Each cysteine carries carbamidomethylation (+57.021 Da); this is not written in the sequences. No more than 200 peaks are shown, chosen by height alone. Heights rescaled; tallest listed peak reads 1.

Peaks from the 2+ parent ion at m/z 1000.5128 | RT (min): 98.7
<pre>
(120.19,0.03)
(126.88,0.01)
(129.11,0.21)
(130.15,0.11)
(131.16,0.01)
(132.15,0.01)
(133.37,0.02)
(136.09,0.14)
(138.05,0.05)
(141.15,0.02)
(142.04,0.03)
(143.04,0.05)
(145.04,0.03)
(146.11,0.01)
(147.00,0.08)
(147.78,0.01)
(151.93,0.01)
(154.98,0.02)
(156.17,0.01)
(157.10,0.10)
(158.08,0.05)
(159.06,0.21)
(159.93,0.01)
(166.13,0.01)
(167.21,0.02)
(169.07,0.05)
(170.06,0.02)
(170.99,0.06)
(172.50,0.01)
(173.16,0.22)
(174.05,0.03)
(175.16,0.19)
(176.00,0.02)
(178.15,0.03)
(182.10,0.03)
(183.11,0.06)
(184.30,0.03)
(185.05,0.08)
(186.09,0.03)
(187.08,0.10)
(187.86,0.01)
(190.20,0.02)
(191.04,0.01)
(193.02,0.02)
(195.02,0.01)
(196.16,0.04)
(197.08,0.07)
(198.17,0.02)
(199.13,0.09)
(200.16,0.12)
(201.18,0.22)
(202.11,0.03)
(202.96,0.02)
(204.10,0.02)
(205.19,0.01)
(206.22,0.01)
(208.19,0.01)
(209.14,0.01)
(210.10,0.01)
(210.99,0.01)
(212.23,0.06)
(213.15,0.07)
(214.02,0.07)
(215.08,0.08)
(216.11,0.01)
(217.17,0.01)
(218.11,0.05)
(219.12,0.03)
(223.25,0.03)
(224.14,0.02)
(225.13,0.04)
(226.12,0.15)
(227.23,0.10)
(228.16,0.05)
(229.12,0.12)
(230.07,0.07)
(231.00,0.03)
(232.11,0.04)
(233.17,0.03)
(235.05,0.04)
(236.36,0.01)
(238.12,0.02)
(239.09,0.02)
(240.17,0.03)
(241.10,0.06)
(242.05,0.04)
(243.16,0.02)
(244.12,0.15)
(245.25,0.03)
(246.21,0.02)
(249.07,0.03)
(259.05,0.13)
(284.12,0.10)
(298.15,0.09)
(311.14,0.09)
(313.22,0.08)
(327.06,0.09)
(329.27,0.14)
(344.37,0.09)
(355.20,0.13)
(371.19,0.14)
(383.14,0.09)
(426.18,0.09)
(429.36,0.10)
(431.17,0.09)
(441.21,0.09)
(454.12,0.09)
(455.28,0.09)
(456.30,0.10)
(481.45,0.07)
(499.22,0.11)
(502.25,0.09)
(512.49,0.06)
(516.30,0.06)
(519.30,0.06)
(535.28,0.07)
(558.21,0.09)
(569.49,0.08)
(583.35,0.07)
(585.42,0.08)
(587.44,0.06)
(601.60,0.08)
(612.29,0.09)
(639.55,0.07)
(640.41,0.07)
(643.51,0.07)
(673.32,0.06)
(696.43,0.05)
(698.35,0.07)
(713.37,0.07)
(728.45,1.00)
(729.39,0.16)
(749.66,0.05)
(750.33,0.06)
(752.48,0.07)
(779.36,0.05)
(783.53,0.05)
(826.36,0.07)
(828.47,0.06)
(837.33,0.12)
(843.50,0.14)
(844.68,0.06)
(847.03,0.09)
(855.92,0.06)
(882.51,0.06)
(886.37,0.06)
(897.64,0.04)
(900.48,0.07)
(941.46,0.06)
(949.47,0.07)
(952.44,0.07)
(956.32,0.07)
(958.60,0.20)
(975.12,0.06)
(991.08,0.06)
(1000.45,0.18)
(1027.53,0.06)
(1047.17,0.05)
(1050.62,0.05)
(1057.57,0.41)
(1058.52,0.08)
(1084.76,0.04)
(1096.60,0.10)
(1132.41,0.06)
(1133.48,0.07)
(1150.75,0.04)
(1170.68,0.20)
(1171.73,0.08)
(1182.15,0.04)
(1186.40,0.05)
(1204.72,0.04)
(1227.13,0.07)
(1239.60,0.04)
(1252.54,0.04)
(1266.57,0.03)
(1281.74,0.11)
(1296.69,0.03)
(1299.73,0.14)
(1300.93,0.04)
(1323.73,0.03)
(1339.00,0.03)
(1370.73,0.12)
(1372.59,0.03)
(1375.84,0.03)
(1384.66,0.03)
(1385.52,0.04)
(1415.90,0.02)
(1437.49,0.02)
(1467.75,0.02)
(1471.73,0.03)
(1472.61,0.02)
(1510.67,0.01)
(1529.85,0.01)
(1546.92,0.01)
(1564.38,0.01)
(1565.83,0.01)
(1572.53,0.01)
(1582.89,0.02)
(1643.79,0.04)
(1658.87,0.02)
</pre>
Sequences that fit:
- GVSIDGTAEIVDDPETLLR (prob. 0.99)
Formula: C85H142N22O33; Calculated monoisotopic mass: 1999.0110 Da; Precursor error: +0.0 ppm; Explained intensity: 30%; Bond coverage: 13 of 18
Annotated peaks:
  129.11 a(2)
  157.10 b(2)
  175.16 y(1)
  226.12 b(3)-H2O
  244.12 b(3)
  329.27 a(4)
  502.25 y(4)
  612.29 b(7)-H2O
  673.32 a(8)
  728.45 y(6)
  729.39 y(6) 13C
  843.50 y(7)
  844.68 y(7) 13C
  941.46 y(8)-NH3
  958.60 y(8)
  1057.57 y(9)
  1058.52 y(9) 13C
  1170.68 y(10)
  1171.73 y(10) 13C
  1281.74 y(11)-H2O
  1299.73 y(11)
  1300.93 y(11) 13C
  1370.73 y(12)
  1471.73 y(13)
  1472.61 y(13) 13C
  1643.79 y(15)

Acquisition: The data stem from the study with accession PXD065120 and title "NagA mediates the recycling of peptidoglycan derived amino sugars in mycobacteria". Taxon: Mycolicibacterium smegmatis. Recorded for this sample: material: whole cells; medium: Middlebrook 7H9; time: mid-exponential phase (OD600 0.8); genotype: nagA deletion mutant. Proteins were proteolysed with trypsin. Instrument = Orbitrap Fusion. Fragments were measured at unit resolution, so match them within 0.5 m/z.